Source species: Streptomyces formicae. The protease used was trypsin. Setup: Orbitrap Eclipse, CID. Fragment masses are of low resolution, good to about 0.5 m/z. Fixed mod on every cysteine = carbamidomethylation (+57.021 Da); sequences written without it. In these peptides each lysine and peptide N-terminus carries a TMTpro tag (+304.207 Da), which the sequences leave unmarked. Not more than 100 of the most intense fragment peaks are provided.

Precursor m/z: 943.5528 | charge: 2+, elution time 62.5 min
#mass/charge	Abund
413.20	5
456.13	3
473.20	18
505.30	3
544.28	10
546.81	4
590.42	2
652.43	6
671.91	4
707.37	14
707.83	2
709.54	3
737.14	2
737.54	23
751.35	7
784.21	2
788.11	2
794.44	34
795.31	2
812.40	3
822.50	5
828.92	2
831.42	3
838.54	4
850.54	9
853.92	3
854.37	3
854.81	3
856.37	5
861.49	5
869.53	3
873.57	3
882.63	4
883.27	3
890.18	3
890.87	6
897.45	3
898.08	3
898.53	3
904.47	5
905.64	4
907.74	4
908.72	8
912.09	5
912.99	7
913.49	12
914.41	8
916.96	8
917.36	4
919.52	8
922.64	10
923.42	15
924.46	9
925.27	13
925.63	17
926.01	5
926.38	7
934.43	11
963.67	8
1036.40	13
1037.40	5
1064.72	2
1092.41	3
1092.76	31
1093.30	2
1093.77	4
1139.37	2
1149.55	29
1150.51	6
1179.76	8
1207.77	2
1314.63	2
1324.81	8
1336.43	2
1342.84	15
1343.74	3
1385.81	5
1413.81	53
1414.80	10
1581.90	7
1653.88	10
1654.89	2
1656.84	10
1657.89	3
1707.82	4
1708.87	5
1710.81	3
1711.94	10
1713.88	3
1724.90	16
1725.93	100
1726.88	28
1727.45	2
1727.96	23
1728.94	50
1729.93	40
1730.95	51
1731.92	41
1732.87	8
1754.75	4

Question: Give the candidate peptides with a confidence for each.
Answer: KLLESYAPGGSR, almost certain

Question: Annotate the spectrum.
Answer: 456.13 is y5-NH3 | 473.20 is y5 | 544.28 is y6 | 707.37 is y7 | 709.54 is a1 | 737.54 is b1 | 794.44 is y8 | 795.31 is y8+i | 850.54 is b2 | 923.42 is y9 | 924.46 is y9+i | 934.43 is prec-H2O(2+) | 963.67 is b3 | 1036.40 is y10 | 1037.40 is y10+i | 1064.72 is a4 | 1092.76 is b4 | 1149.55 is y11 | 1150.51 is y11+i | 1179.76 is b5 | 1324.81 is b6-H2O | 1342.84 is b6 | 1343.74 is b6+i | 1413.81 is b7 | 1414.80 is b7+i | 1711.94 is b11

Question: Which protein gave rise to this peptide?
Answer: Alpha-glucosidase/glycosyl hydrolase (KY5_0699, A0A291Q2K4), residues 259 to 270.

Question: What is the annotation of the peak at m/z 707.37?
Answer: The peak at m/z 707.37 belongs to y7, i.e. the last 7 residues (YAPGGSR), charge 1+.

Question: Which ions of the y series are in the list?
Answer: y5, y6, y7, y8, y9, y10 and y11.

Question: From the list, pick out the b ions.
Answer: b1, b2, b3, b4, b5, b6, b7 and b11.